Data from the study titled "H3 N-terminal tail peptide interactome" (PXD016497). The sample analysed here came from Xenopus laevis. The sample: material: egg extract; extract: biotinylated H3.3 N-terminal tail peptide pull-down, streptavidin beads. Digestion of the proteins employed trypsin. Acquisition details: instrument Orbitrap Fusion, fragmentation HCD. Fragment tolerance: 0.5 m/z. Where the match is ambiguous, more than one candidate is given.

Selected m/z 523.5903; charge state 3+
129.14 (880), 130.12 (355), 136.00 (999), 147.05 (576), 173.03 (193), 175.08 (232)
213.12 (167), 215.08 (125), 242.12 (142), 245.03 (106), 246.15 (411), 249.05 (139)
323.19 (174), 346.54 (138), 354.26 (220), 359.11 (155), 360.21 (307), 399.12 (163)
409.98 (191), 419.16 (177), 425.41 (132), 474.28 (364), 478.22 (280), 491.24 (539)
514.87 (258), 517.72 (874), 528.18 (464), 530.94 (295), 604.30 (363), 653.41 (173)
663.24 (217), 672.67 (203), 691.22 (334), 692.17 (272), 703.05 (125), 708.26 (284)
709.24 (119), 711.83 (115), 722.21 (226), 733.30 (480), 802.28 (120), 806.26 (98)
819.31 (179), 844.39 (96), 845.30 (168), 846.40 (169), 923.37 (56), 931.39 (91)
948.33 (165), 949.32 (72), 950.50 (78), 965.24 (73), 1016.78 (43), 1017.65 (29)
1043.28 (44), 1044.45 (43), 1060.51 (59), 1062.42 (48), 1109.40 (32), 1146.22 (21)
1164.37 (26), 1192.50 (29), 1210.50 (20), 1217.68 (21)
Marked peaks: 129.14 -> y1-H2O, 136.00 -> imm(Y), 147.05 -> y1, 242.12 -> b2-H2O, 246.15 -> y2, 360.21 -> y3, 399.12 -> b3-NH3, 419.16 -> b6(2+), 474.28 -> b7-H2O(2+) or y4-NH3, 491.24 -> y4, 517.72 -> precursor-H2O(3+), 528.18 -> b4-NH3, 530.94 -> b8-H2O(2+), 604.30 -> y5, 653.41 -> b10-H2O(2+), 691.22 -> b5-NH3, 708.26 -> b5, 709.24 -> b5+i, 711.83 -> b11(2+) or y11-H2O(2+), 733.30 -> y6, 819.31 -> b6-NH3, 844.39 -> y7-NH3, 948.33 -> b7-NH3, 949.32 -> b7-NH3+i, 965.24 -> b7, 1060.51 -> b8-H2O, 1192.50 -> b9-NH3
Candidate: QMREYQELMNVK (very high, 99%)
Mods: none
Elemental formula: C66H109N19O21S2
Share of listed intensity explained: 64%
Backbone bonds with an ion: 7 of 11
Measured neutral mass: 1567.749 Da